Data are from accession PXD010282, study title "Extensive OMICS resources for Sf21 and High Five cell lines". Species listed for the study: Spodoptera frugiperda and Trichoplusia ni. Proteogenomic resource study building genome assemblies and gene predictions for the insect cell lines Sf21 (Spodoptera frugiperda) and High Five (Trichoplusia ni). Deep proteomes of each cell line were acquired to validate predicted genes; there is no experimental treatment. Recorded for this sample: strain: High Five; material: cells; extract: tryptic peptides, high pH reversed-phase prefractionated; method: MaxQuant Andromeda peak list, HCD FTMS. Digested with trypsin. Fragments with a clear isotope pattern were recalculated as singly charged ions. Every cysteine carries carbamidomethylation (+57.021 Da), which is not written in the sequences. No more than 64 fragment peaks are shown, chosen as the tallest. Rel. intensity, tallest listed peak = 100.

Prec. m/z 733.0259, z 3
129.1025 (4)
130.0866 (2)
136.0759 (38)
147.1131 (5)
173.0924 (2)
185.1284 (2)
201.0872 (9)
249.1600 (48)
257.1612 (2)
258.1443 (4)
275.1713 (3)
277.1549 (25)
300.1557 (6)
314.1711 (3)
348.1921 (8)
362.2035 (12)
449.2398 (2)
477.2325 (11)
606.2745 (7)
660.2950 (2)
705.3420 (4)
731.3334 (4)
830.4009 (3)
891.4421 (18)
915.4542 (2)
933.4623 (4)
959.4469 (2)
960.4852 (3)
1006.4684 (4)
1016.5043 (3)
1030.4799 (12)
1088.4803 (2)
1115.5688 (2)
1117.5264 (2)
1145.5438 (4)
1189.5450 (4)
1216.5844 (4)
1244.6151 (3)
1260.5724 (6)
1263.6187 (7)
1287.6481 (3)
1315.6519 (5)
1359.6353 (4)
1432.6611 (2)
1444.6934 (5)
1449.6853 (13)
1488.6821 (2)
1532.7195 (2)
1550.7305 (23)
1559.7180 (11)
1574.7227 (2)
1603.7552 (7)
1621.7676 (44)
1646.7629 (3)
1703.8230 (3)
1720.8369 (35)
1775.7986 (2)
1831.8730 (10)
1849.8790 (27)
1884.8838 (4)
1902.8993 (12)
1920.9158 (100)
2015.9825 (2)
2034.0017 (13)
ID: YLAEVATGETRN[Deamidated]SVVEDSQK
How sure: 99%
Alternatives: none
Mods: deamidation on N12; Elemental formula: C92H149N25O37; Monoisotopic mass: 2196.0546 Da; Error: +0.6 ppm; Explained intensity: 84%; Cleavages seen: 16 of 19
Assignments:
129.1025 y1-H2O+
130.0866 y1-NH3+
136.0759 immonium Y
147.1131 y1+
173.0924 y3-NH3++
185.1284 int(LA)
201.0872 int(AE)
249.1600 a2+
257.1612 y2-H2O+
258.1443 y2-NH3+
275.1713 y2+
277.1549 b2+
300.1557 int(AEV)
314.1711 int(LAE)
348.1921 b3+
362.2035 y3+
449.2398 a4+
477.2325 b4+
606.2745 y5+
705.3420 y6+
891.4421 y8+
1006.4684 y9+
1145.5438 y10-NH3+
1263.6187 y11+
1432.6611 y13-NH3+
1449.6853 y13+
1532.7195 y14-H2O+
1550.7305 y14+
1603.7552 y15-H2O+
1621.7676 y15+
1703.8230 b16-NH3+
1720.8369 b16+
1831.8730 y17-H2O+
1849.8790 y17+
1902.8993 y18-H2O+
1920.9158 y18+
2015.9825 y19-H2O+
2034.0017 y19+